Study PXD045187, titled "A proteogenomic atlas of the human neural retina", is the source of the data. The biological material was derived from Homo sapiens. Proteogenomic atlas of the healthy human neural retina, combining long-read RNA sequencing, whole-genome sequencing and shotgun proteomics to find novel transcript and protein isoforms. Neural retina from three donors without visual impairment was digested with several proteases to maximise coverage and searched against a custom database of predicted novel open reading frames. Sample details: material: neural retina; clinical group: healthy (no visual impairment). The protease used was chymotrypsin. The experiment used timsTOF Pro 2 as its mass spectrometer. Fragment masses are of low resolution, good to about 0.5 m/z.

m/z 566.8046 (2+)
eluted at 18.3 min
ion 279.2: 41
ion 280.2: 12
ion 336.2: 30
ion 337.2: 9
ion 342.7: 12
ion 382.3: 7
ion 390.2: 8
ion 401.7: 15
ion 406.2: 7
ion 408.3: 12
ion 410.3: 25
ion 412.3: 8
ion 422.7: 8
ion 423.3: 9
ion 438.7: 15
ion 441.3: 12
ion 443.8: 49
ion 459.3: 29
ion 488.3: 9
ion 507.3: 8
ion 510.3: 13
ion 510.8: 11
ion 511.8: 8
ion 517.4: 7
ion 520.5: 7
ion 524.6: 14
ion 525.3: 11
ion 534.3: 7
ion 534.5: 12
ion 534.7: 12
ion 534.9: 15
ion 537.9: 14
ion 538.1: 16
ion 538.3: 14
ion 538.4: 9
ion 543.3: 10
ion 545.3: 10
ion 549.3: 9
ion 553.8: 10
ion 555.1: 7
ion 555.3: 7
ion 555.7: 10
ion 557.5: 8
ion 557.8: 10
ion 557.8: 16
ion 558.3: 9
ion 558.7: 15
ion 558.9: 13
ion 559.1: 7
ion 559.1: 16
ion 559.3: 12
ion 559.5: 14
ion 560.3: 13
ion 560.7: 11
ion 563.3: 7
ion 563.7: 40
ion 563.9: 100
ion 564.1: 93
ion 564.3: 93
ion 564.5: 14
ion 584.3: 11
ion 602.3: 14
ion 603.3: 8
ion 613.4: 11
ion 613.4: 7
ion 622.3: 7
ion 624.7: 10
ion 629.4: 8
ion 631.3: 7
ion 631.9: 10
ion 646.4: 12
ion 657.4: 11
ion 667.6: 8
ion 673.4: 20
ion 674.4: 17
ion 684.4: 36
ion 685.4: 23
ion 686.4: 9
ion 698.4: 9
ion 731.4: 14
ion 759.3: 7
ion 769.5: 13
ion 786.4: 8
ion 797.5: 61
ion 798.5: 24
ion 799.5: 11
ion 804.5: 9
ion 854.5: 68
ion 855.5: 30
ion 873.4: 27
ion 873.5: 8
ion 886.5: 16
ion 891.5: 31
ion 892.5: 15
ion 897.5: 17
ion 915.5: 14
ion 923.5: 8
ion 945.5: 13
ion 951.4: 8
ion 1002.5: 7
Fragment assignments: {"y2": 279.2, "y3": 336.2, "y5": 520.5, "y7": 674.4, "y9": 873.4, "b5": 459.3, "b7": 613.4, "b8": 684.4, "b9": 797.5, "b10": 854.5, "b11": 951.4, "b5-18": 441.3, "b6-18": 538.3, "a11": 923.5, "p-18^2": 557.8, "b9+i": 798.5, "b10+i": 855.5}
Sequences that fit:
1) STAKAPGAIGPY (prob. 99%)
Modifications: none; Chemical formula: C51H81N13O16; Monoisotopic mass: 1131.5924 Da; Precursor error: +2.0 ppm; Explained intensity: 26%; Protein: 2-iminobutanoate/2-iminopropanoate deaminase (RIDA, P52758); Residues: 10-21; Specificity: one end was not made by the enzyme